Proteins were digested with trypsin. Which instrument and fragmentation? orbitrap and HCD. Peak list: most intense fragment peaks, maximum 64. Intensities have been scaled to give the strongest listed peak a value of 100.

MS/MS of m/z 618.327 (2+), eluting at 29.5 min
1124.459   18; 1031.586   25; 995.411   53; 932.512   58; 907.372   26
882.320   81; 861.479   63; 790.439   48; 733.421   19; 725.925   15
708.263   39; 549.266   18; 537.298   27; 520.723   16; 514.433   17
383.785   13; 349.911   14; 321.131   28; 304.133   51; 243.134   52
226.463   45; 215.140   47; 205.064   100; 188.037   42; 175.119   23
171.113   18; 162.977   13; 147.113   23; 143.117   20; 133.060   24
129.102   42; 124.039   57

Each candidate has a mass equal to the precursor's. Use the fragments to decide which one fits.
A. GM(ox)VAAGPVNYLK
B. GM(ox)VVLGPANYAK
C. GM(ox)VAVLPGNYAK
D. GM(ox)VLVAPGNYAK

A; GM(ox)VAAGPVNYLK.

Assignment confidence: very strong
Matched peaks: y1 = 147.113; y4 = 537.298; y6 = 733.421; y7 = 790.439; y8 = 861.479; y9 = 932.512; y10 = 1031.586; b2 = 205.064; b3 = 304.133; y1-H2O = 129.102